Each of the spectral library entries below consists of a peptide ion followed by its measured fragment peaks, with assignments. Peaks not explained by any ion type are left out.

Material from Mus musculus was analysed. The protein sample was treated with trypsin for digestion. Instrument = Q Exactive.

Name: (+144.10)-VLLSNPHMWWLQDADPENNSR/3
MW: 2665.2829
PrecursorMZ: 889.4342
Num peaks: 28
110.071 155 immonium H
145.109 181 whole tag
159.092 85 immonium W
175.119 76 y1
207.124 135 internal PH-28
216.182 45 a1
227.103 37 internal PE
235.119 99 internal PH
244.177 88 b1
341.145 41 internal PEN
357.262 109 b2
453.269 230 b7^2
470.346 135 b3
473.209 45 y4-17
490.237 101 y4
518.790 75 b8^2
539.368 82 b4-18
557.378 68 b4
653.410 169 b5-18
671.421 383 b5
698.321 50 y6-18
699.307 90 y6-17
716.332 999 y6
768.475 75 b6
902.395 49 y8
905.532 41 b7
1145.478 36 y10
1258.565 41 y11
P(correct): 0.99

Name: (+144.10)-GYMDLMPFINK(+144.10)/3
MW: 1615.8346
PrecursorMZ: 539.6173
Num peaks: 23
104.053 105 immonium M
120.081 97 immonium F
136.076 49 immonium Y
145.108 59 whole tag
202.130 44 b1
217.133 237 internal PF-28
245.128 137 internal PF
291.215 190 y1
337.199 31 a2
365.194 73 b2
381.735 75 y5^2
388.231 70 y2-17
405.258 321 y2
418.223 23 y9^3
468.238 36 a3
496.235 97 b3
518.342 320 y3
611.261 999 b4
665.411 179 y4
696.352 59 a5
724.346 365 b5
762.463 249 y5
855.387 85 b6
P(correct): 0.99

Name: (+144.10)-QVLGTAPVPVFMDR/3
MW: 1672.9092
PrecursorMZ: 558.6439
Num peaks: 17
120.081 366 immonium F
145.108 277 whole tag
169.134 444 internal PV-28
175.119 519 y1
197.129 222 internal PV
273.168 176 b1
372.236 251 b2
485.321 236 b3
542.342 190 b4
568.255 476 y4
625.380 523 b5-18
643.391 220 b5
667.324 226 y5
696.417 333 b6-18
714.427 364 b6
764.376 999 y6
960.499 126 y8
P(correct): 0.99

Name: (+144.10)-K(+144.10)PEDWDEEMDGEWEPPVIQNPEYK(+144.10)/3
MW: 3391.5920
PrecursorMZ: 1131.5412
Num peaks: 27
145.108 90 whole tag
159.092 393 immonium W
169.133 298 internal PV-28
197.128 235 internal PV
291.214 343 y1
294.181 318 internal PPV
342.129 157 internal PED
379.720 113 b4^2
407.266 158 internal PPVI
417.307 324 b1
454.278 620 y2
530.269 263 b6^2
535.325 139 internal PPVIQ
565.311 104 y3-18
583.319 92 y3
594.793 92 b7^2
649.370 160 internal PPVIQN
659.315 140 b8^2
659.818 178 b8^2 iso1
664.867 88 y10^2
680.373 999 y4
758.430 382 b4
794.413 231 y5
905.452 166 y6-17
922.482 130 y6
1059.540 159 b6
1328.745 111 y10
P(correct): 0.99

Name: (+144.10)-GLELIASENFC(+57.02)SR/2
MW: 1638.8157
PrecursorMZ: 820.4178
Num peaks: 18
120.081 178 immonium F
145.109 494 whole tag
158.092 127 y1-17
175.119 556 y1
202.130 354 b1
287.221 242 a2
315.215 415 b2
405.153 119 y3-17
416.263 160 a3
444.257 999 b3
529.347 178 a4
557.341 569 b4
670.427 110 b5
683.295 184 y5
899.366 216 y7
970.404 549 y8
1196.565 182 y10
1308.581 109 y11-17
P(correct): 0.99